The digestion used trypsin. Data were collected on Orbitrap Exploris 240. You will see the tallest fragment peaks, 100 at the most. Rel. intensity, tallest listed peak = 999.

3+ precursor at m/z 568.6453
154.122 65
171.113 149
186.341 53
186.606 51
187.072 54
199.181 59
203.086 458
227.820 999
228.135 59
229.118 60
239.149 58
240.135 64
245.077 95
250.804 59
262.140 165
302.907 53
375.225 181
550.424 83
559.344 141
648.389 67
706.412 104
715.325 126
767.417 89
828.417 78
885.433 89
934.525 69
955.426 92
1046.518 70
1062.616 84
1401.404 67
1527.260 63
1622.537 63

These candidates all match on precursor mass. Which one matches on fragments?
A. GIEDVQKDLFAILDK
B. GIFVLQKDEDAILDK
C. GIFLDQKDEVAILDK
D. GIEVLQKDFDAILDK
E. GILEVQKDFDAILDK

A. Matched b and y ions: 9 for A, 6 for B, 6 for C, 5 for D and 5 for E.

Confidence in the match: 0.99
Fragment matches: 262.140 = y(2), 375.225 = y(3), 559.344 = y(5), 706.412 = y(6), 934.525 = y(8), 1062.616 = y(9), 767.417 = y(13)++, 171.113 = b(2), 885.433 = b(8)